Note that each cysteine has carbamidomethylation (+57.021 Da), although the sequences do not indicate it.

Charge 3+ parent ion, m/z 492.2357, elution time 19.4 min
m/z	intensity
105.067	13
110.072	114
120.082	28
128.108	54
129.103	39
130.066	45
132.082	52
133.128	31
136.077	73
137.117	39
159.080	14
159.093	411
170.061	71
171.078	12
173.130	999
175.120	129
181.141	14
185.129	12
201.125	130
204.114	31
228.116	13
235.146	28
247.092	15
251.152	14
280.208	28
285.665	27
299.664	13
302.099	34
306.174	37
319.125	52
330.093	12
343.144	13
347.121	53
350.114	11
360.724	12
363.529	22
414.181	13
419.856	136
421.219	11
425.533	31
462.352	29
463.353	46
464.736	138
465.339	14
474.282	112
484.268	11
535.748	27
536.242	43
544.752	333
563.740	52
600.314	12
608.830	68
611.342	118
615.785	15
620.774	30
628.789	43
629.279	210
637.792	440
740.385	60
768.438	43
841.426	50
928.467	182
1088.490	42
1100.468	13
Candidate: SIWCSTEHGNKR (0.99)
Calculated monoisotopic mass: 1473.6783 Da | Matched intensity: 75% | Bond coverage: 8 of 11 | Observed mass: 1473.685 Da | Residues the ladder does not order: S1-I2, G9-K11
Assignments:
173.130  a2
637.792  y10++
159.093  imm. W
544.752  y9++
629.279  y10-NH3++
928.467  y8
464.736  y8++
201.125  b2
175.120  y1
611.342  y5
110.072  imm. H
474.282  y4
740.385  y6
347.121  internal WC
319.125  internal WC-CO
841.426  y7
628.789  y10-H2O++
536.242  y9-NH3++
1088.490  y9
306.174  y5++
425.533  y10+++
535.748  y9-H2O++
421.219  y7++

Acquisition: The sample is from Homo sapiens. Recorded for this sample: extract: whole proteome; method: triplex SILAC (light/medium/heavy), basic reversed-phase fractionation, Q Exactive; silac mix: light DMSO, medium lenalidomide 1 uM, heavy lenalidomide 10 uM; fraction: 23. Peptides were fragmented with HCD.